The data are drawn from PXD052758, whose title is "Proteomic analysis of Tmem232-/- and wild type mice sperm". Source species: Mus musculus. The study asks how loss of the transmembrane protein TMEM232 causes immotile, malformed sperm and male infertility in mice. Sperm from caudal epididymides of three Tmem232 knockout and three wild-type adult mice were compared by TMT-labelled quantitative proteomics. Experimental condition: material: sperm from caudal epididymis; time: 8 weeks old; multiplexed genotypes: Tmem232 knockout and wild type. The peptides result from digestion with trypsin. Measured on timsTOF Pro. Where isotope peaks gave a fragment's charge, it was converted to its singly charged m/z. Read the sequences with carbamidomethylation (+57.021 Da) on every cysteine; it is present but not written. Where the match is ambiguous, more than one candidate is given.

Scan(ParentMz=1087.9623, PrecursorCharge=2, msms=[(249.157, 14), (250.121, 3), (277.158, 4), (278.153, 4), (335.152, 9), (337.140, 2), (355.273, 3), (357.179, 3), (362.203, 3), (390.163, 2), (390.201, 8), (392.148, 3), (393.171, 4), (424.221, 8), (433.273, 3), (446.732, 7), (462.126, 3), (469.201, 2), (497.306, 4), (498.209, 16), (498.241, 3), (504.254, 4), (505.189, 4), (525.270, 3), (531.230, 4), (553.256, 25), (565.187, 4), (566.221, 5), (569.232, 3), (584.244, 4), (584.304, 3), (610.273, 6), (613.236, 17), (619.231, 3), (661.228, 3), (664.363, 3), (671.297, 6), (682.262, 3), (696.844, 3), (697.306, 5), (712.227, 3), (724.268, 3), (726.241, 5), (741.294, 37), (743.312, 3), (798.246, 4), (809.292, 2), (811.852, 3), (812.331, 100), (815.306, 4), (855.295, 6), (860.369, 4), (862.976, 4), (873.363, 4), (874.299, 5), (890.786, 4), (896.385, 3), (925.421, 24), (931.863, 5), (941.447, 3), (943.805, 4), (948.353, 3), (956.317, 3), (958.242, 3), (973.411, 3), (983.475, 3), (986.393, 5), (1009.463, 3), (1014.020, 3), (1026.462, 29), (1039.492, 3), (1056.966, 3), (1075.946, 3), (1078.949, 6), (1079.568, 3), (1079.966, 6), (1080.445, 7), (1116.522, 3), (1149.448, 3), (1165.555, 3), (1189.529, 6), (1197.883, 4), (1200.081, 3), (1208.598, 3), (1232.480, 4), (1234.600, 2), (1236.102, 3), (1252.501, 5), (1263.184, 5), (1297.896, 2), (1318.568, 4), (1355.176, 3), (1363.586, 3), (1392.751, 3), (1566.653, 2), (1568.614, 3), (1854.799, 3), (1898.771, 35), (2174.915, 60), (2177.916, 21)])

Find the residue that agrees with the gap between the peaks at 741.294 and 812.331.
With a residue mass of 71.037, alanine (A) matches the gap of 71.037.

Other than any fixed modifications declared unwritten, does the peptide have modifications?
No.

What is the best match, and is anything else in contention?
YIFEGSCEYTLAQDYCR
Chance of being right: 99%

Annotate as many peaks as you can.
[(249.157, "a2"), (277.158, "b2"), (335.152, "y2"), (390.201, "int(IFE)"), (424.221, "b3"), (498.209, "y3"), (525.270, "a4"), (553.256, "b4"), (613.236, "y4"), (697.306, "b6"), (724.268, "y5-NH3"), (741.294, "y5"), (812.331, "y6"), (925.421, "y7"), (986.393, "b8"), (1026.462, "y8"), (1078.949, "prec-H2O^2"), (1149.448, "b9"), (1189.529, "y9"), (1232.480, "b10-H2O"), (1318.568, "y10"), (1363.586, "b11"), (1898.771, "y15"), (2174.915, "prec")]

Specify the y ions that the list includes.
y2, y3, y4, y5, y6, y7, y8, y9, y10 and y15.